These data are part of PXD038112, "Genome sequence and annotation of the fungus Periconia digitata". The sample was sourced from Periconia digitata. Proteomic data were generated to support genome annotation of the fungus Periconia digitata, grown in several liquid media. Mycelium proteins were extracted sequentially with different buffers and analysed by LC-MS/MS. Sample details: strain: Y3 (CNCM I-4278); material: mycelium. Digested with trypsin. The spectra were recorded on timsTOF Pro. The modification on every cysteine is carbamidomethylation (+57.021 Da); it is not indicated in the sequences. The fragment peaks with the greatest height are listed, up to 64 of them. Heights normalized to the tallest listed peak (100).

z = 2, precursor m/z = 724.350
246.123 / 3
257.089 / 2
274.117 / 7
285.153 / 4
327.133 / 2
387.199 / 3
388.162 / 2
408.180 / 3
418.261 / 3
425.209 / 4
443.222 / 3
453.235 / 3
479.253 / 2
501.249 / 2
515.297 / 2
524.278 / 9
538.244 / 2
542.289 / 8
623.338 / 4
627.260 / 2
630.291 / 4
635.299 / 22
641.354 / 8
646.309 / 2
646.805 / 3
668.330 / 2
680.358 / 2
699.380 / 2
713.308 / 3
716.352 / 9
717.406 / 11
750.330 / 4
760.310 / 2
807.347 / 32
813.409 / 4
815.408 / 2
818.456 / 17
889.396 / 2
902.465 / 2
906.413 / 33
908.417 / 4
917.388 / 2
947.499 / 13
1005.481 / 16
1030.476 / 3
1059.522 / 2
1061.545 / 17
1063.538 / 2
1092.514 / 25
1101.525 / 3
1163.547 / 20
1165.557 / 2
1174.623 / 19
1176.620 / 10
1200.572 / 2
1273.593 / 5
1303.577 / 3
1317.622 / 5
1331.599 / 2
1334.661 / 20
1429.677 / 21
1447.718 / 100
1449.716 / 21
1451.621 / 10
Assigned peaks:
  538.24 y4
  635.30 y5 +P
  750.33 y6 +D
  807.35 y7 +G
  906.41 y8 +V
  1005.48 y9 +V
  1092.51 y10 +S
  1163.55 y11 +A
  646.31 y12++ +Q
  285.15 b3 +VGQ
  443.22 b5 +AS
  542.29 b6 +V
  641.35 b7 +V
  813.41 b9 +GD
  889.40 y8-NH3
  1273.59 y12-H2O
  1331.60 y13-NH3
  425.21 b5-H2O
  524.28 b6-H2O
ID: VGQASVVGDPFEDK
Estimated probability: 0.99
Calculated monoisotopic mass: 1446.6991 Da | Intensity explained: 36% | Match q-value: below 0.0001 | Observed mass: 1446.685 Da
Apparently also in the isolation window: ICLNETGELAVTK, 2+, precursor 724.37. Ions: y4 418.26, b4 501.25, b5 630.29, y7 717.41, y8 818.46, y9 947.50, b9 1030.48, y10 1061.55, y11 1174.62, y12 1334.66